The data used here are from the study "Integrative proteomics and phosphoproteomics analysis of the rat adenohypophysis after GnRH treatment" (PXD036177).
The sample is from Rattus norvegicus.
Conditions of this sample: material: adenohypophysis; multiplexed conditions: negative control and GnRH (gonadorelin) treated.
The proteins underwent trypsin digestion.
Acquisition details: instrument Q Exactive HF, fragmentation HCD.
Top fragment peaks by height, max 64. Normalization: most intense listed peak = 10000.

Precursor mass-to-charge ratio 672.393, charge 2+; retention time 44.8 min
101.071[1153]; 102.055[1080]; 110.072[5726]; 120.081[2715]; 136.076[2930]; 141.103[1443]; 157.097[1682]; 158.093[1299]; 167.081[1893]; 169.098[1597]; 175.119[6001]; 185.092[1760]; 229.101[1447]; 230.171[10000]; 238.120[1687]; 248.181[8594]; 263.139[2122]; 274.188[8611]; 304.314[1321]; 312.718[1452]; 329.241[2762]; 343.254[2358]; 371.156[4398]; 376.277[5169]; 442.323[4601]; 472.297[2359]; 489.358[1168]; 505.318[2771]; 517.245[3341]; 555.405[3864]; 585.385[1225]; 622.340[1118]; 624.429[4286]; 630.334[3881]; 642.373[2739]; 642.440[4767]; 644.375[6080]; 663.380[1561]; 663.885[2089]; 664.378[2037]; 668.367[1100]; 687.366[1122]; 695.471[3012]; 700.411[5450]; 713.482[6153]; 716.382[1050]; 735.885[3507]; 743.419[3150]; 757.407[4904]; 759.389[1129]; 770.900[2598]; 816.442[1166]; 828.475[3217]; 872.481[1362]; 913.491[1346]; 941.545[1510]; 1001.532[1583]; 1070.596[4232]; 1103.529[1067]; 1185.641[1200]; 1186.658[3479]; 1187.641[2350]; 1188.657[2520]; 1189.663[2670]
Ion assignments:
175.119 → y1
274.188 → y2
644.375 → y5
759.389 → y6
872.481 → y7
1001.532 → y8
343.254 → b1
472.297 → b2
585.385 → b3
700.411 → b4
828.475 → b5
941.545 → b6
1070.596 → b7
158.093 → y1-NH3
663.380 → precursor-H2O++
663.885 → precursor-NH3++
101.071 → imm Q
102.055 → imm E
230.171 → intact tag
Likeliest peptide: (tmt)-LELDQLEVR (prob. 99%)
Monoisotopic mass: 1342.7659 Da; Matched intensity: 33%; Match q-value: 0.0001; From protein: FYVE and coiled-coil domain-containing protein 1 (Fyco1, D3Z9D2); Location: 236-244; Observed mass: 1342.771 Da; Stretches of unproven order: none